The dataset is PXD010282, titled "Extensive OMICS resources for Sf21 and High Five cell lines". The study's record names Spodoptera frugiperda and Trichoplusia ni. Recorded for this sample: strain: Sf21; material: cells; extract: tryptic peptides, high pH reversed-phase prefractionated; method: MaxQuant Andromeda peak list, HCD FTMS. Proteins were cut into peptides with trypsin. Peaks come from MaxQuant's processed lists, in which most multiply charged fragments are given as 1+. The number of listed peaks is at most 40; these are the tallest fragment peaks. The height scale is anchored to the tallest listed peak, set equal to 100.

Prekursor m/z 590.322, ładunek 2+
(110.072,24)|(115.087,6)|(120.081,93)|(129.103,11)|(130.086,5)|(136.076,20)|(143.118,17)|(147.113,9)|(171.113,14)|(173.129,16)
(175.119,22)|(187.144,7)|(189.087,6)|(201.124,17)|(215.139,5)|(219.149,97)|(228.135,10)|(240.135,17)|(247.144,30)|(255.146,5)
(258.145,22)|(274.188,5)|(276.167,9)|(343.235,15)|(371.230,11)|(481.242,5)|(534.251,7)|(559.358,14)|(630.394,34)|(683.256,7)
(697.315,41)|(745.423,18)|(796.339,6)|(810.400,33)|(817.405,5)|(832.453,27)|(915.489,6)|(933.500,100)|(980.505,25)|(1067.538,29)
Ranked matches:
* FVTSDAGTIIR	0.99
Mods: none
Explained intensity: 58%
Cleavages seen: 6 of 10
Specificity: one end was not made by the enzyme
Residues the ladder does not order: F1-V2, G7-I10
Ion assignments:
(110.072,24) "none"|(115.087,6) "none"|(120.081,93) "immonium F"|(129.103,11) "none"|(130.086,5) "none"|(136.076,20) "none"|(143.118,17) "none"|(147.113,9) "none"|(171.113,14) "none"|(173.129,16) "int. VT-CO"
(175.119,22) "y1"|(187.144,7) "int. TI-CO"|(189.087,6) "int. TS"|(201.124,17) "int. VT"|(215.139,5) "int. TI"|(219.149,97) "a2"|(228.135,10) "none"|(240.135,17) "none"|(247.144,30) "b2"|(255.146,5) "none"
(258.145,22) "none"|(274.188,5) "none"|(276.167,9) "none"|(343.235,15) "none"|(371.230,11) "none"|(481.242,5) "none"|(534.251,7) "none"|(559.358,14) "y5"|(630.394,34) "y6"|(683.256,7) "none"
(697.315,41) "none"|(745.423,18) "y7"|(796.339,6) "none"|(810.400,33) "none"|(817.405,5) "none"|(832.453,27) "y8"|(915.489,6) "y9-H2O"|(933.500,100) "y9"|(980.505,25) "none"|(1067.538,29) "none"